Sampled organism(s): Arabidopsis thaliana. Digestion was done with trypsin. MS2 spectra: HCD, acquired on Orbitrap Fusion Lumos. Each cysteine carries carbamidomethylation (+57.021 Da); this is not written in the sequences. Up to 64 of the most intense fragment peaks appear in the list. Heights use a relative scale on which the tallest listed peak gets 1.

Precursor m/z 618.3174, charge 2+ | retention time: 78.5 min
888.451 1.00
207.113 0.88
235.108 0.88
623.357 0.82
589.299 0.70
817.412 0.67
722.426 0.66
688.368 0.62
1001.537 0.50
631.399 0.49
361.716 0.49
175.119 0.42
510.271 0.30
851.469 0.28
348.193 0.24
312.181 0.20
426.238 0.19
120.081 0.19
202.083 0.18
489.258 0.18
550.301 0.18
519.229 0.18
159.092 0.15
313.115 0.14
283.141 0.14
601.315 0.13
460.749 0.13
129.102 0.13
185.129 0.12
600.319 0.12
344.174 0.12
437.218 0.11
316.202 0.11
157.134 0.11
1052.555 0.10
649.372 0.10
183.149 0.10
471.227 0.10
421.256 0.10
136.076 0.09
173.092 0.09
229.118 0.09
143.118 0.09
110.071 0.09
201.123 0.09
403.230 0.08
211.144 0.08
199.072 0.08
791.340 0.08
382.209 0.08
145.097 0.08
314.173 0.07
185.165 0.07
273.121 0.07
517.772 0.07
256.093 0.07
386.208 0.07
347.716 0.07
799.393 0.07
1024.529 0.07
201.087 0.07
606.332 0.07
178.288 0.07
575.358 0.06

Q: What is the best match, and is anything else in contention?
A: SFLAEVGEVER, 0.99

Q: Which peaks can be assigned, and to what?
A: imm(F) 120.081, int. LA-CO 157.134, int. AE-CO 173.092, y1 175.119, int. LA 185.129, int. AE 201.087, a2 207.113, b2 235.108, int. LAE 314.173, b3 348.193, y3-NH3 386.208, y3 403.230, y5 589.299, y6 688.368, y7-H2O 799.393, y7 817.412, y8 888.451, y9 1001.537

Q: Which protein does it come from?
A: Chaperone DnaJ-domain superfamily protein (At5g22080, Q9C580), residues 14 to 24.

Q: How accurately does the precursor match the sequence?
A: Theoretical m/z = 618.3170, thus error = +0.7 ppm.